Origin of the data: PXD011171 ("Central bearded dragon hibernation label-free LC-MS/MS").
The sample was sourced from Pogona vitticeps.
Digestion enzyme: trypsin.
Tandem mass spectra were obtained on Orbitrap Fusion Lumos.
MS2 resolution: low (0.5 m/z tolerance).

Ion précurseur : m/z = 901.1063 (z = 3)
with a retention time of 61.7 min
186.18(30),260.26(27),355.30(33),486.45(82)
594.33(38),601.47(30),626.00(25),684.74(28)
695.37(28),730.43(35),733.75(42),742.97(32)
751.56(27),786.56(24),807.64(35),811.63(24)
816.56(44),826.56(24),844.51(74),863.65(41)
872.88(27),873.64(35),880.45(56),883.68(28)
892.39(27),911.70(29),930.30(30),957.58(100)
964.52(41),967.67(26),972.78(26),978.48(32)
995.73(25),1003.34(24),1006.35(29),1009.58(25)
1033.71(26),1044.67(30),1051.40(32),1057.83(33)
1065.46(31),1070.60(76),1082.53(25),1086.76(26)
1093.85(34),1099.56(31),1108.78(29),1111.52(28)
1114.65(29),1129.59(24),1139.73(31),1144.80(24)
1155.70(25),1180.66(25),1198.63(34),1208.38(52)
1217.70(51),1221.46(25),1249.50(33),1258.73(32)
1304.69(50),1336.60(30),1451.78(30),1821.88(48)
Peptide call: GKTPTEHEPGTDFSFLLNEDPEKL, probability 99%
Mods: none
Molecular formula: C120H181N29O42
Precursor mass error: +1.9 ppm
Cleavages seen: 15 of 23
From protein: Alpha-aspartyl dipeptidase-like (LOC110088191, A0A6J0V615)
Protein positions: 226-249
Observed mass: 2700.297 Da
Order not fixed by the main ion series: G1-K2, P4-E6, P9-D12, P21-E22, K23-L24
Labelled peaks:
186.18(30) <b2>,260.26(27) <y2>,355.30(33) <none>,486.45(82) <y4>
594.33(38) <none>,601.47(30) <y5>,626.00(25) <b12++>,684.74(28) <none>
695.37(28) <none>,730.43(35) <y6>,733.75(42) <none>,742.97(32) <b14++>
751.56(27) <b7>,786.56(24) <none>,807.64(35) <b15-H2O++>,811.63(24) <none>
816.56(44) <b15++>,826.56(24) <none>,844.51(74) <y7>,863.65(41) <none>
872.88(27) <b16++>,873.64(35) <none>,880.45(56) <b8>,883.68(28) <none>
892.39(27) <none>,911.70(29) <y16++>,930.30(30) <none>,957.58(100) <y8>
964.52(41) <none>,967.67(26) <none>,972.78(26) <none>,978.48(32) <none>
995.73(25) <none>,1003.34(24) <none>,1006.35(29) <none>,1009.58(25) <none>
1033.71(26) <none>,1044.67(30) <y18++>,1051.40(32) <b19++>,1057.83(33) <none>
1065.46(31) <none>,1070.60(76) <y9>,1082.53(25) <none>,1086.76(26) <none>
1093.85(34) <none>,1099.56(31) <b20-H2O++>,1108.78(29) <b20++>,1111.52(28) <none>
1114.65(29) <none>,1129.59(24) <none>,1139.73(31) <none>,1144.80(24) <none>
1155.70(25) <none>,1180.66(25) <none>,1198.63(34) <none>,1208.38(52) <y21++>
1217.70(51) <y10>,1221.46(25) <b22++>,1249.50(33) <none>,1258.73(32) <y22++>
1304.69(50) <y11>,1336.60(30) <none>,1451.78(30) <y12>,1821.88(48) <y16>